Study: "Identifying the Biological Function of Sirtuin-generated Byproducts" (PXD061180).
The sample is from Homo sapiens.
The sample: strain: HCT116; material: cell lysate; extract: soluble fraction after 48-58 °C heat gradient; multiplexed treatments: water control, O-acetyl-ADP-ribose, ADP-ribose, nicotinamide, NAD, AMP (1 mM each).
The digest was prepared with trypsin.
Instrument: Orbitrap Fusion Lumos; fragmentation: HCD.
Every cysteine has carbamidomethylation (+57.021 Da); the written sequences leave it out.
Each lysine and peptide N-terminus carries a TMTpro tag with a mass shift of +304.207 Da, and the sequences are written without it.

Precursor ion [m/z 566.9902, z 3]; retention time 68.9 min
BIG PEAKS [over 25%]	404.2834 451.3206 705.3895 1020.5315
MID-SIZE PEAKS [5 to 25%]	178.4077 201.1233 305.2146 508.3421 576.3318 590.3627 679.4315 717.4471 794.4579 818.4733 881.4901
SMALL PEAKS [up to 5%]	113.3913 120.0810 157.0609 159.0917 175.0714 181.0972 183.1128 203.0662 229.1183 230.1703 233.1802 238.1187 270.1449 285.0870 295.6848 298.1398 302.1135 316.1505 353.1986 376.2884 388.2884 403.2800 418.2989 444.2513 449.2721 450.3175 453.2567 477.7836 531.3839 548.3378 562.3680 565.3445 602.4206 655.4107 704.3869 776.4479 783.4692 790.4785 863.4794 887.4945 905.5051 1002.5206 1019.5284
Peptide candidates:
  VWDLSDIDK 99%
Elemental formula: C65[13C]14H125N13[15N]4O23; Precursor error: +0.1 ppm; Source protein: Epidermal growth factor receptor substrate 15-like 1 (EPS15L1, Q9UBC2); Protein positions: 167-175; Stretches of unproven order: I7-D8
Annotated peaks: 451.3206 is y1 | 679.4315 is y3 | 794.4579 is y4 | 881.4901 is y5 | 404.2834 is b1 | 590.3627 is b2 | 705.3895 is b3 | 818.4733 is b4 | 905.5051 is b5 | 1020.5315 is b6 | 548.3378 is y2-H2O | 776.4479 is y4-H2O | 863.4794 is y5-H2O | 887.4945 is b5-H2O | 1002.5206 is b6-H2O | 376.2884 is a1 | 562.3680 is a2 | 790.4785 is a4 | 175.0714 is int. SD-CO | 183.1128 is int. LS-H2O | 201.1233 is int. LS | 203.0662 is int. SD | 229.1183 is int. DL | 298.1398 is int. DLS-H2O | 302.1135 is int. WD | 316.1505 is int. DLS | 159.0917 is imm(W) | 305.2146 is whole tag